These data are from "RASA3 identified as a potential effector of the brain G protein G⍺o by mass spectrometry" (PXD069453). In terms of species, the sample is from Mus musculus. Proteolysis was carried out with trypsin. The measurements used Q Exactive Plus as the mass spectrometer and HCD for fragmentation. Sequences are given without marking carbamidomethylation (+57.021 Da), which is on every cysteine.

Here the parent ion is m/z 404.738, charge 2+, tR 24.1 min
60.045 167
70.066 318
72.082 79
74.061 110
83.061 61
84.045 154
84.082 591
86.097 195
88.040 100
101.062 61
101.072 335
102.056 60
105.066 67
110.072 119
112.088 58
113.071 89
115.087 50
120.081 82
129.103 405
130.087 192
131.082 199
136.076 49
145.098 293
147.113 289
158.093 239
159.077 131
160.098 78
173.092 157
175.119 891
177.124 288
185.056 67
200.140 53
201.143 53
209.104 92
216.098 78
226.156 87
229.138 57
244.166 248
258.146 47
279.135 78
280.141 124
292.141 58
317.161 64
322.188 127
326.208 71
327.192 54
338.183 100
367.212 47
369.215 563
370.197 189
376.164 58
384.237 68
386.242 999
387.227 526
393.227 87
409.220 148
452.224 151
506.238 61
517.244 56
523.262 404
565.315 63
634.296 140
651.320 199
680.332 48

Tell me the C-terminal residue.
K, that is, lysine.

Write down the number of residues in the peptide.
8 residues in total.

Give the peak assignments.
m/z 70.07: immonium P
m/z 74.06: a1
m/z 84.08: immonium K-17
m/z 86.10: immonium L/I
m/z 110.07: immonium H
m/z 129.10: y1-18
m/z 130.09: y1-17
m/z 145.10: a2
m/z 147.11: y1
m/z 173.09: b2
m/z 226.16: y2-18
m/z 244.17: y2
m/z 452.22: b5
m/z 565.32: b6

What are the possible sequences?
TAAHAIPK 98%

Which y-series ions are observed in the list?
y1 and y2.

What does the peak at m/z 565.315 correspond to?
The peak at m/z 565.315 belongs to b6, i.e. the first 6 residues (TAAHAI), charge 1+.